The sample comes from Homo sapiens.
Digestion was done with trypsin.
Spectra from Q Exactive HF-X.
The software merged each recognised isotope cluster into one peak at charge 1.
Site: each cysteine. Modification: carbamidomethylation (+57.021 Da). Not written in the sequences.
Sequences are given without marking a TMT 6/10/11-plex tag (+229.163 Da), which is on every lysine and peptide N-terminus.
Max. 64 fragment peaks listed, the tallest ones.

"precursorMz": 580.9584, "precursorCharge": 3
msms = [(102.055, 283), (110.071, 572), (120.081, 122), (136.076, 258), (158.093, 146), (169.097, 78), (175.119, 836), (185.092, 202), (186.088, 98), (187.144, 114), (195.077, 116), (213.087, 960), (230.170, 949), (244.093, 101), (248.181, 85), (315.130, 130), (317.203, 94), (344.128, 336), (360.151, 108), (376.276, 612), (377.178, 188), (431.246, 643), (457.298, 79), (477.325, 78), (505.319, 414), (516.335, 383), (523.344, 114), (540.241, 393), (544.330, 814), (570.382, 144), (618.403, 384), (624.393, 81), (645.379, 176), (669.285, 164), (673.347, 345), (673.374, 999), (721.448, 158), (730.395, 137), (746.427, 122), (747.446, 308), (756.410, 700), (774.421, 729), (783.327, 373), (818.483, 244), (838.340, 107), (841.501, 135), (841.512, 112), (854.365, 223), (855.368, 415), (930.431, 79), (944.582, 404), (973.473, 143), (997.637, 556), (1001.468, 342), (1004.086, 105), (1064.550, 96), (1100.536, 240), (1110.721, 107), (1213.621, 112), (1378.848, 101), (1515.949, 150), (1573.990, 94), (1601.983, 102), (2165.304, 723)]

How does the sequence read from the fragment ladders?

The precursor at m/z 580.9584, charge 3+, has a neutral mass of 1739.853 Da.

In the y series, reading runs from the C-terminus and begins at water plus a proton (19.018):
y1 175.119: +156.101 = R
y3 377.178: +202.059 = a gap (could be A + M, or D + S, in either order)
y4 540.241: +163.063 = Y
y5 669.285: +129.044 = E
y6 783.327: +114.042 = N
y7 854.365: +71.038 = A
Step from the final y ion to the whole peptide (MH+): 886.50 = a gap that this step does not resolve

b series, N-terminal residue first, counted from a proton (1.007):
b1 317.203: +316.196 = S with the terminal +229.16
b ion 431.246: +114.043 = possibly N, or G + G
b ion 544.330: +113.084 = L/I
b ion 673.374: +129.044 = E
b ion 774.421: +101.047 = T

From b 774.421, y 854.365 and the neutral mass: 113.08 = L/I

Putting the steps together: S{114.043}LETLANEY{202.059}R. This is not a full sequence. Any L could be I.

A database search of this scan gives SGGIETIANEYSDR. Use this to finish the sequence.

114.043: GG, 114.043 by calculation
202.059: SD, 202.059 by calculation
Its calculated mass is 1739.853 Da, and the precursor gives 1739.853.

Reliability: 0.99
Peak labels:
imm. E 102.06
imm. Y 136.08
y1-NH3 158.09
y1 175.12
tag ion 230.17
int(ANE) 315.13
b1 317.20
y3-NH3 360.15
y3 377.18
b3 431.25
a4 516.34
y4 540.24
b4 544.33
a5 645.38
y5 669.29
b5 673.37
a6 746.43
b6-H2O 756.41
b6 774.42
y6 783.33
y7 854.37